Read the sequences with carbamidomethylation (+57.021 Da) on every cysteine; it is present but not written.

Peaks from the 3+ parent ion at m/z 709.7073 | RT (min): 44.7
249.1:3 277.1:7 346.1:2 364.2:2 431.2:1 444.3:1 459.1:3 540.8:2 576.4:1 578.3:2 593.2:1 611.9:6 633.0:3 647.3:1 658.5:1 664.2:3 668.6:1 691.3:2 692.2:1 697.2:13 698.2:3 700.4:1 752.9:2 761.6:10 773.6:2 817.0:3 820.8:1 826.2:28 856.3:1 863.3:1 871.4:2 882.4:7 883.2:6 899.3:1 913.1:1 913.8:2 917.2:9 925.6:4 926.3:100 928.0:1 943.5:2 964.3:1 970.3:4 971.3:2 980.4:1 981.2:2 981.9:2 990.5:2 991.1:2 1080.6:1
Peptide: FESIEEGALAHGIDVDALIK (0.99)
Molecular formula: C95H151N23O32
Calculated monoisotopic mass: 2126.0895 Da
Precursor error: +4.9 ppm
Matched intensity: 73%
Backbone bonds with an ion: 9 of 19
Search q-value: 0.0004
Protein match: DUF1858 domain-containing protein (ACWI_30300, A0A1F2PET9)
Location: 38-57
Protein's organism: Acetobacterium wieringae
Precursor neutral mass: 2126.100 Da
Assigned peaks:
  249.1 a(2)+
  277.1 b(2)+
  364.2 b(3)+
  540.8 y(10)++
  633.0 y(12)++
  697.2 y(14)++
  761.6 y(15)++
  817.0 y(16)-H2O++
  826.2 y(16)++
  882.4 y(17)++
  917.2 y(18)-H2O++
  926.3 y(18)++
  943.5 y(9)+
  990.5 y(19)++

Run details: Species in the dataset: Acetobacterium wieringae and Anaerotignum neopropionicum DSM 3847. Experimental condition: strain: Acetobacterium wieringae strain JM + Anaerotignum neopropionicum DSM 3847; material: cell pellet; treatment: carbon monoxide with 20 mM acetate; medium: basal medium with 1 mM formate, 0.1 g/L yeast extract, 20 mM acetate, CO/N2/CO2 (50:30:20) headspace; time: day 15; extract: SDS lysate, in-gel trypsin digest; fraction: gel slice 2. Peptides were produced with trypsin as the protease. The mass spectrometer used was LTQ Orbitrap, with CID as the fragmentation method. The fragment scans are low resolution (about ±0.5 m/z).